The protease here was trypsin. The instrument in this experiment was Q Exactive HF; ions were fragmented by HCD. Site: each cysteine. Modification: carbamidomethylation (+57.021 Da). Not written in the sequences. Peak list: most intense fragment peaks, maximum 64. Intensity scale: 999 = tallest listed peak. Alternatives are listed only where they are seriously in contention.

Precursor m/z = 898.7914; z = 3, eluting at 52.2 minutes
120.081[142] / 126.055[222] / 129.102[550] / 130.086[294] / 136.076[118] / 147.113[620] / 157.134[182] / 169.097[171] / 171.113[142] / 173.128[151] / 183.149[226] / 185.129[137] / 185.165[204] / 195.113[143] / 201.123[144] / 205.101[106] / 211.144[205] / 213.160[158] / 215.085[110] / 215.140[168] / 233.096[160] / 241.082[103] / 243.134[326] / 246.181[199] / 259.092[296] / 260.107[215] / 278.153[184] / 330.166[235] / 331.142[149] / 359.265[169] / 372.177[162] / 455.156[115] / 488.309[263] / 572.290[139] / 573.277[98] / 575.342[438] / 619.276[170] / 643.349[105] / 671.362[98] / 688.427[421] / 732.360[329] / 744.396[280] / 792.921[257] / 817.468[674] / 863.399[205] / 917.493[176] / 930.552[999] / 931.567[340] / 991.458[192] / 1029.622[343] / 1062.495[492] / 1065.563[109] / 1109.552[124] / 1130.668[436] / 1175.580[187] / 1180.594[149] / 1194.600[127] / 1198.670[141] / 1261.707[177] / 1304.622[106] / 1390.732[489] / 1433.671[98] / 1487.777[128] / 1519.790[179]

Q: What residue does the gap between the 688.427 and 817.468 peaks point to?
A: The gap equals 129.041 and corresponds to glutamate (E), which has a residue mass of 129.043.

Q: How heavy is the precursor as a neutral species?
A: 2693.352 Da; that is (m/z − 1.00728) times 3.

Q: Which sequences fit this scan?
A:
1. MTKEEIMQAIEEMTVLELSELVK: confident, 99%

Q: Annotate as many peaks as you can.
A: 930.552 (y8) | 817.468 (y7) | 147.113 (y1) | 129.102 (y1-H2O) | 1062.495 (b9) | 575.342 (y5) | 1130.668 (y10) | 688.427 (y6) | 1029.622 (y9) | 732.360 (b6) | 243.134 (int EI) | 259.092 (int EE) | 130.086 (y1-NH3) | 488.309 (y4) | 330.166 (int ELS) | 260.107 (int MQ) | 863.399 (b7) | 185.165 (int VL-CO) | 246.181 (y2) | 991.458 (b8) | 1175.580 (b10) | 157.134 (int AI-CO) | 1519.790 (y13) | 1261.707 (y11) | 619.276 (b5) | 359.265 (y3) | 215.140 (int EI-CO) | 372.177 (int EEI) | 233.096 (b2) | 213.160 (int VL) | 173.128 (int TV-CO) | 331.142 (int MQA) | 201.123 (int TV) | 185.129 (int AI) | 215.085 (b2-H2O) | 1304.622 (b11) | 205.101 (a2) | 241.082 (int EE-H2O) | 1433.671 (b12)